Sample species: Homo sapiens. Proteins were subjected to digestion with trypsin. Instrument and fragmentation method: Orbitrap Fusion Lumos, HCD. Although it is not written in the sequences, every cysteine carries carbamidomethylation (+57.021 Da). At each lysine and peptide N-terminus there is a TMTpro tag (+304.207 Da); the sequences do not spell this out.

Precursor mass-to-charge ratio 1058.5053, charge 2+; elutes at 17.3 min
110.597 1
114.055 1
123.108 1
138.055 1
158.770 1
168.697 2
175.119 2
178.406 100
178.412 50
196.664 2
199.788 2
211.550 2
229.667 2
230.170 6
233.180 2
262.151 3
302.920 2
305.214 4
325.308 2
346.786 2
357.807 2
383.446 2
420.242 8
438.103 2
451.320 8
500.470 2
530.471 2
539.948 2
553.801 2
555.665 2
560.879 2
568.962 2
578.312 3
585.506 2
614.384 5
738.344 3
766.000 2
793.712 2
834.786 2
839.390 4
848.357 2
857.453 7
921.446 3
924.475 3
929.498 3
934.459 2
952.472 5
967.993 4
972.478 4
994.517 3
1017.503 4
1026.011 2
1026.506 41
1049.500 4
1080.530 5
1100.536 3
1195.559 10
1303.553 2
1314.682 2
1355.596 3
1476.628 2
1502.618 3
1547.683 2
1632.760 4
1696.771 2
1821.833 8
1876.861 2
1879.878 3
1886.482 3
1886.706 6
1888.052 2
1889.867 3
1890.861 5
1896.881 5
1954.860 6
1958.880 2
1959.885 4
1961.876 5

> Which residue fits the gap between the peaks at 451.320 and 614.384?
The residue matching the gap of 163.064 is tyrosine (Y), residue mass 163.063.

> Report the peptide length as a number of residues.
Length: 12 residues.

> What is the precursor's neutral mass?
That works out to 2114.996 Da: (m/z − 1.00728) × 2.

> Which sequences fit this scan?
1. DGTCTLQDCM(ox)YK: 0.99

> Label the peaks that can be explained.
tag ion	305.214
b(1)	420.242
y(1)	451.320
b(3)	578.312
y(2)	614.384
b(4)	738.344
b(5)	839.390
y(4)-CH4SO	857.453
y(4)	921.446
a(6)	924.475
b(6)-H2O	934.459
b(6)	952.472
y(5)-CH4SO	972.478
precursor-CH4SO²⁺	1026.506
precursor-H2O²⁺	1049.500
b(7)	1080.530
y(6)-CH4SO	1100.536
b(8)	1195.559
b(9)	1355.596
b(10)	1502.618
y(11)-CH4SO	1632.760
y(11)	1696.771

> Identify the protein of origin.
RNA polymerase II elongation factor ELL (ELL, P55199), residues 256 to 267.

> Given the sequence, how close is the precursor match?
The calculated m/z comes out at 1058.5039, for an error of +1.3 ppm.